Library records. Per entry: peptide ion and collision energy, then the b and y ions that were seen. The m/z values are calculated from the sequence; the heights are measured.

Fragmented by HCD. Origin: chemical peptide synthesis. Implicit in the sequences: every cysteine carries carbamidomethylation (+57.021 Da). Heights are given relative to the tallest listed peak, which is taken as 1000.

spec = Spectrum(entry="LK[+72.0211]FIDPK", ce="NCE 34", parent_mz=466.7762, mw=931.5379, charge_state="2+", data=[(147.113, 203, "y1"), (244.166, 1000, "y2"), (310.176, 20, "y5²⁺"), (314.207, 379, "b2"), (359.193, 42, "y3"), (461.276, 173, "b3"), (472.277, 17, "y4"), (574.360, 14, "b4"), (619.345, 130, "y5"), (689.387, 14, "b5"), (819.461, 63, "y6")])

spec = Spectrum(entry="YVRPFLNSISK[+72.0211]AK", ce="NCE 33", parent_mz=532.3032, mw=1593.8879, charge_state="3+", data=[(147.113, 255, "y1"), (218.150, 309, "y2"), (263.139, 76, "b2"), (418.266, 191, "y3"), (419.240, 133, "b3"), (505.298, 1000, "y4"), (589.322, 325, "b10²⁺"), (618.382, 146, "y5"), (663.361, 438, "b5"), (705.414, 179, "y6"), (776.445, 192, "b6"), (819.457, 186, "y7"), (890.488, 93, "b7"), (977.520, 62, "b8")])

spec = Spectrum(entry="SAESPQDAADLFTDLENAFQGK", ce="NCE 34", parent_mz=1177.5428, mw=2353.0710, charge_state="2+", data=[(147.113, 315, "y1"), (159.076, 602, "b2"), (204.134, 766, "y2"), (288.119, 587, "b3"), (332.193, 764, "y3"), (375.151, 248, "b4"), (479.261, 1000, "y4"), (550.298, 561, "y5"), (664.341, 787, "y6"), (715.289, 197, "b7"), (793.384, 563, "y7"), (906.468, 396, "y8"), (1021.495, 297, "y9"), (1122.543, 634, "y10"), (1269.611, 659, "y11"), (1382.695, 281, "y12"), (1497.722, 247, "y13"), (1568.759, 271, "y14")])

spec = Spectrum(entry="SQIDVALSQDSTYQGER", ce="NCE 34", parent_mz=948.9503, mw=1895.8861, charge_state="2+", data=[(175.119, 686, "y1"), (216.098, 991, "b2"), (329.182, 107, "b3"), (361.183, 148, "y3"), (444.209, 244, "b4"), (489.242, 89, "y4"), (543.277, 87, "b5"), (652.305, 85, "y5"), (840.385, 367, "y7"), (841.405, 135, "y15²⁺"), (905.434, 103, "y16²⁺"), (955.412, 240, "y8"), (1083.470, 254, "y9"), (1170.502, 1000, "y10"), (1283.586, 691, "y11"), (1354.623, 889, "y12"), (1453.692, 129, "y13"), (1568.719, 256, "y14")])

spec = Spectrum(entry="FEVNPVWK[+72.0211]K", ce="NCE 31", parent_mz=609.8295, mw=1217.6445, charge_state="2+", data=[(147.113, 116, "y1"), (277.118, 1000, "b2"), (347.229, 297, "y2"), (365.218, 173, "y5²⁺"), (376.187, 124, "b3"), (422.240, 11, "y6²⁺"), (471.774, 7, "y7²⁺"), (490.230, 37, "b4"), (533.308, 363, "y3"), (587.282, 16, "b5"), (632.377, 72, "y4"), (686.351, 14, "b6"), (729.429, 561, "y5"), (843.472, 281, "y6"), (942.541, 251, "y7"), (1071.583, 69, "y8")])

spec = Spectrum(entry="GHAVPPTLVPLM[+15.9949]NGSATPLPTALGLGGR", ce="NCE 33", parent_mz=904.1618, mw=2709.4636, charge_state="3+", data=[(175.119, 23, "y1"), (195.088, 128, "b2"), (266.125, 455, "b3"), (289.162, 58, "y3"), (365.193, 258, "b4"), (402.246, 15, "y4"), (421.248, 67, "y9²⁺"), (459.267, 134, "y5"), (462.246, 35, "b5"), (477.790, 12, "y10²⁺"), (526.317, 25, "y11²⁺"), (572.352, 55, "y6"), (576.840, 18, "y12²⁺"), (643.389, 51, "y7"), (660.346, 18, "b7"), (744.436, 35, "y8"), (773.430, 139, "b8"), (841.489, 475, "y9"), (872.499, 327, "b9"), (919.993, 47, "y19²⁺"), (954.573, 41, "y10"), (1051.626, 1000, "y11"), (1126.609, 42, "b23²⁺"), (1152.674, 192, "y12"), (1173.646, 31, "y24²⁺"), (1223.711, 115, "y13"), (1229.671, 22, "b12"), (1310.743, 68, "y14"), (1367.764, 67, "y15"), (1481.807, 60, "y16"), (1838.979, 22, "y19")])

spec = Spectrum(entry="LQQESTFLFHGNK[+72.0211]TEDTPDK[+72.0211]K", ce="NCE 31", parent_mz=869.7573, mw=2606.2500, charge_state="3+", data=[(147.113, 235, "y1"), (242.150, 1000, "b2"), (280.158, 35, "y4²⁺"), (347.229, 829, "y2"), (370.208, 145, "b3"), (462.256, 105, "y3"), (499.251, 64, "b4"), (559.309, 545, "y4"), (603.298, 24, "y9²⁺"), (616.309, 39, "b10²⁺"), (660.356, 356, "y5"), (701.841, 40, "b12²⁺"), (757.360, 121, "y12²⁺"), (775.383, 132, "y6"), (830.894, 130, "y13²⁺"), (887.436, 133, "y14²⁺"), (904.426, 164, "y7"), (947.483, 3, "b8"), (960.971, 111, "y15²⁺"), (974.458, 8, "b16²⁺"), (1005.474, 95, "y8"), (1011.494, 61, "y16²⁺"), (1024.982, 16, "b17²⁺"), (1055.010, 200, "y17²⁺"), (1119.532, 192, "y18²⁺"), (1183.561, 124, "y19²⁺"), (1205.590, 34, "y9"), (1231.079, 42, "b20²⁺"), (1231.611, 17, "b10"), (1319.633, 13, "y10"), (1376.654, 205, "y11"), (1402.675, 3, "b12"), (1513.713, 198, "y12"), (1660.781, 42, "y13"), (1773.865, 24, "y14")])

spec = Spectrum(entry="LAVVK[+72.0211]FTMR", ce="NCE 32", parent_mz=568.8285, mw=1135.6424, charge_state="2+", data=[(175.119, 549, "y1"), (185.128, 1000, "b2"), (284.197, 597, "b3"), (306.159, 56, "y2"), (377.699, 63, "y5²⁺"), (383.265, 33, "b4"), (407.207, 257, "y3"), (427.234, 120, "y6²⁺"), (554.276, 486, "y4"), (583.381, 4, "b5"), (730.450, 40, "b6"), (754.392, 863, "y5"), (853.460, 804, "y6"), (952.528, 387, "y7"), (962.538, 20, "b8"), (1023.566, 177, "y8")])

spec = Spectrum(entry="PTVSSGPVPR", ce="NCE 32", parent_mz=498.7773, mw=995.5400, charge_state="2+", data=[(175.119, 786, "y1"), (199.108, 1000, "b2"), (298.176, 158, "b3"), (385.208, 94, "b4"), (468.293, 293, "y4"), (472.240, 46, "b5"), (525.314, 193, "y5"), (612.346, 353, "y6"), (699.378, 597, "y7"), (725.383, 122, "b8"), (798.447, 375, "y8"), (899.495, 164, "y9")])

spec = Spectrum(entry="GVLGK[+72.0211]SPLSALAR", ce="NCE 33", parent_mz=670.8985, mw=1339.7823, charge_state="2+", data=[(157.097, 215, "b2"), (175.119, 502, "y1"), (246.156, 66, "y2"), (270.181, 96, "b3"), (327.203, 49, "b4"), (359.240, 42, "y3"), (364.227, 44, "y7²⁺"), (430.277, 60, "y4"), (517.309, 81, "y5"), (527.319, 32, "b5"), (727.446, 888, "y7"), (814.478, 1000, "y8"), (1014.594, 186, "y9"), (1071.616, 705, "y10"), (1184.700, 149, "y11")])